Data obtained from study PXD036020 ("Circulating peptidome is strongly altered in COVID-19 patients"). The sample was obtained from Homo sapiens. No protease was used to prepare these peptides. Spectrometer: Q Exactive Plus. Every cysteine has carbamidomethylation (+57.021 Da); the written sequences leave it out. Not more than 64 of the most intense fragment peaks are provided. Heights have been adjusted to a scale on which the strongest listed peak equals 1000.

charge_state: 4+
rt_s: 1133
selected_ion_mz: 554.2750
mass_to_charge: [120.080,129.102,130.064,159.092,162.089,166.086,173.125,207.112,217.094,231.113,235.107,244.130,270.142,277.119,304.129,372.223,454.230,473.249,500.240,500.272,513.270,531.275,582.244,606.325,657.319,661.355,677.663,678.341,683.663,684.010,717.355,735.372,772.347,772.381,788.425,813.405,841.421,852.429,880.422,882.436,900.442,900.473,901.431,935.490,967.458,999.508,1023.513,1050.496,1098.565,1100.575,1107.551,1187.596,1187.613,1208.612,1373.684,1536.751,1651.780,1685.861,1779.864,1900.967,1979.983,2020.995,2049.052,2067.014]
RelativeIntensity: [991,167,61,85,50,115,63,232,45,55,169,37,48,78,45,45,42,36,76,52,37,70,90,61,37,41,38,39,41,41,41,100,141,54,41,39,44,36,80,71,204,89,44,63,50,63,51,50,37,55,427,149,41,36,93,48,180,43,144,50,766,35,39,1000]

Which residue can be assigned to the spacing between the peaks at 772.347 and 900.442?
For a gap of 128.095, the match is lysine (K), with residue mass 128.095.

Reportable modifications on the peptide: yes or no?
No, nothing to report.

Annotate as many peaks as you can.
  166.086 y1 +F
  657.319 y5
  772.347 y6 +D
  900.442 y7 +K
  999.508 y8 +V
  1100.575 y9 +T
  1187.596 y10 +S
  1373.684 y11 +W
  1536.751 y12 +Y
  1651.780 y13 +D
  1779.864 y14 +K
  1979.983 y16 +SL
  2067.014 y17 +S
  235.107 b2 +FS
  678.341 b6
  841.421 b7 +Y
  1685.861 b14
  683.663 b17+++ +FSE
  277.119 y2-H2O
  882.436 y7-H2O
  217.094 b2-H2O
  304.129 b3-H2O
  207.112 a2
  1107.551 p++
  244.130 internal KD
  372.223 internal KDK
  120.080 immonium F
  159.092 immonium W

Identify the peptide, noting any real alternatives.
FSSLKDYWSTVKDKFSEF [0.99]

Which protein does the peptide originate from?
Apolipoprotein C-III (APOC3, P02656), residues 67 to 84.

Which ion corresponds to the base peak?
The signal at m/z 2067.014 is annotated y17: the last 17 residues (SSLKDYWSTVKDKFSEF), charge 1+.

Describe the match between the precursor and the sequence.
Taking 554.2743 as the calculated m/z, the error equals +1.3 ppm.